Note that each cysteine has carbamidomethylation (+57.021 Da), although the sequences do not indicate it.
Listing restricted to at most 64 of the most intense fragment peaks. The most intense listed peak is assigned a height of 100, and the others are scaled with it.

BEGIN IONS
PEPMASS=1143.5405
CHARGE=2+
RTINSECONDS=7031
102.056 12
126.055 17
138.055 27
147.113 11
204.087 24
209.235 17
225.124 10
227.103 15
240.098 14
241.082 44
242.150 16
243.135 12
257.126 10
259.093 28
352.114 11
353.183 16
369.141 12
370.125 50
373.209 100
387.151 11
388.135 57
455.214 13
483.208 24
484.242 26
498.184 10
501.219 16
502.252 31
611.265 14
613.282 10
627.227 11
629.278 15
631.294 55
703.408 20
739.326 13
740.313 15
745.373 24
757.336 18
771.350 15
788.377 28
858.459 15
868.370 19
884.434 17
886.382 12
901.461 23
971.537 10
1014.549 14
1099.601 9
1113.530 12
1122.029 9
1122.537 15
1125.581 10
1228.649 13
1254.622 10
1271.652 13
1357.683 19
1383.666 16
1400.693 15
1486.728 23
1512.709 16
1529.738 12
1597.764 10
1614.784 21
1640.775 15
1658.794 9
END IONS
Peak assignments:
  147.113 y1 +K
  373.209 y3 +PE
  502.252 y4 +E
  631.294 y5 +E
  788.377 y6 +R[Deamidated]
  901.461 y7 +L
  1014.549 y8 +L
  1271.652 y10 +EQ
  1400.693 y11 +E
  1529.738 y12 +E
  259.093 b2 +EE
  388.135 b3 +E
  501.219 b4 +L
  629.278 b5 +Q
  757.336 b6 +Q
  886.382 b7 +E
  484.242 y4-H2O
  613.282 y5-H2O
  771.350 y6-NH3
  884.434 y7-NH3
  1125.581 y9-NH3
  1254.622 y10-NH3
  1383.666 y11-NH3
  1512.709 y12-NH3
  1640.775 y13-NH3
  241.082 b2-H2O
  370.125 b3-H2O
  483.208 b4-H2O
  611.265 b5-H2O
  739.326 b6-H2O
  740.313 b6-NH3
  868.370 b7-H2O
  102.056 a1
  225.124 internal-EL-H2O
  227.103 internal-EP
  242.150 internal-LQ
  243.135 internal-EL
  257.126 internal-QQ
  369.141 internal-QEE-H2O
  387.151 internal-QEE
Best hit: EEELQQEEEQLLR[Deamidated]EEPEK - 99%
Mods: citrullination on R13; Elemental formula: C95H152N24O41; Matched intensity: 70%; Bond coverage: 14 of 17; From protein: Trichohyalin (TCHH, Q07283); Residues: 1083-1100; Taxon: Homo sapiens; Measured neutral mass: 2285.066 Da

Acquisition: In terms of species, the sample is from Homo sapiens. Sample conditions: material: stimulated saliva; extract: LysC and trypsin digest; method: nano-LC C18 reversed phase, Q Exactive HF, top12 DDA HCD. Proteolysis: trypsin. Peptide fragmentation: HCD.